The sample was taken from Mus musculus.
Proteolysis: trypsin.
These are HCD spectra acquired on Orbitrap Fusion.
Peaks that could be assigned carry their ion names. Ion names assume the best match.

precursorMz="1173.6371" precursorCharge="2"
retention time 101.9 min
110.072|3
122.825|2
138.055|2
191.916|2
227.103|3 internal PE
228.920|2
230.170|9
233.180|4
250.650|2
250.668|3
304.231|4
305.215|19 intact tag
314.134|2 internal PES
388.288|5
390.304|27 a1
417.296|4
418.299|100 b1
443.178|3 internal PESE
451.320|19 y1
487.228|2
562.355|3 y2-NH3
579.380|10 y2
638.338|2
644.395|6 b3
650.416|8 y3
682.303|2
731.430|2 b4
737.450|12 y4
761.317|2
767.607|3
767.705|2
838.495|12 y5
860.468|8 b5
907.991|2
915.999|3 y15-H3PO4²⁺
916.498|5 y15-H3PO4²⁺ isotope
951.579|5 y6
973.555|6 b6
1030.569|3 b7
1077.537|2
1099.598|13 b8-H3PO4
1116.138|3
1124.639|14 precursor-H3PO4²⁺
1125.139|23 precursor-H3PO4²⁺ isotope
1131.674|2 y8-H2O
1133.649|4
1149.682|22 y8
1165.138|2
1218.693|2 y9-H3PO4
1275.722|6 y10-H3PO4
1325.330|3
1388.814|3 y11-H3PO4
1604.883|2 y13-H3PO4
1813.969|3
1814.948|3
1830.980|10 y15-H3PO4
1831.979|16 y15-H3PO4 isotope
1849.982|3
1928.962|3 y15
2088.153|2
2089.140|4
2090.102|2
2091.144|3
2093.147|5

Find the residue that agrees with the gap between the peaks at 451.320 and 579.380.
They sit 128.060 apart, and that matches glutamine (Q) (residue mass 128.059).

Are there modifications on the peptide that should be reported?
Yes - a TMTpro tag on the N-terminus, phosphorylation on S8 and a TMTpro tag on K16.

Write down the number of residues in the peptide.
It contains 16 residues.

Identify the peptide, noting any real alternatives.
[TMTpro]-IPESELGS[Phospho]PTLTSAQK[TMTpro]
ID confidence: high

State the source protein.
Tetratricopeptide repeat, ankyrin repeat and coiled-coil containing 2 (Tanc2, A0A140LJD2), residues 98 to 113.

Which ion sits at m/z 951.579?
The peak at m/z 951.579 comes from y6, that is, the last 6 residues (LTSAQK), charge 1+.

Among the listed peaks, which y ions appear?
y1, y2, y3, y4, y5, y6, y8 and y15.

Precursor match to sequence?
With a calculated m/z of 1173.6261, the error comes to +9.4 ppm.